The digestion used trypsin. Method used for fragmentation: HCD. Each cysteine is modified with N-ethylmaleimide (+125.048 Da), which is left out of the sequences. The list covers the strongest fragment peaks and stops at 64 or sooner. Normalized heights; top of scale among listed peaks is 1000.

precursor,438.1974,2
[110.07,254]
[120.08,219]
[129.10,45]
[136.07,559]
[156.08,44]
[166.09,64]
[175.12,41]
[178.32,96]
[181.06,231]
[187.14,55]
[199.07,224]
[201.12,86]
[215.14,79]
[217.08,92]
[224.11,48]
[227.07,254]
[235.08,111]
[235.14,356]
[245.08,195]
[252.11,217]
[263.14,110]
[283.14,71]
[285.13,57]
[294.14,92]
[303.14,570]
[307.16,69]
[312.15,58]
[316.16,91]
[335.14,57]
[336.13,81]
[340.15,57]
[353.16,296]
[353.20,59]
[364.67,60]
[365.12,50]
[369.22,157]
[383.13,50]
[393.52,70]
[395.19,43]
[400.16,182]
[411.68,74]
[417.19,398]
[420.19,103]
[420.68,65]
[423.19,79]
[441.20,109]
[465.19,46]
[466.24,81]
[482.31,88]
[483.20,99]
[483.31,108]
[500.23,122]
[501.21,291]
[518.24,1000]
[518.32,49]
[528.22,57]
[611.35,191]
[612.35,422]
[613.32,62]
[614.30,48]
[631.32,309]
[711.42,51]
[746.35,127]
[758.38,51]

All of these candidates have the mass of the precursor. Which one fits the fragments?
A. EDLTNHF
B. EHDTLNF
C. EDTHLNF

A: EDLTNHF.

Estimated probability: 0.99
What each peak is: H immonium (110.07) | F immonium (120.08) | y1 (166.09) | internal-LT-CO (187.14) | internal-LT (215.14) | a2 (217.08) | internal-NH-CO (224.11) | b2-H2O (227.07) | b2 (245.08) | internal-NH (252.11) | y2-H2O (285.13) | y2 (303.14) | y5-H2O++ (307.16) | y5++ (316.16) | internal-TNH-H2O (335.14) | b3-H2O (340.15) | internal-TNH (353.16) | y6-H2O++ (364.67) | y3-NH3 (400.16) | y3 (417.19) | b4-H2O (441.20) | internal-LTNH (466.24) | y4-H2O (500.23) | y4-NH3 (501.21) | y4 (518.24) | y5 (631.32) | y6 (746.35)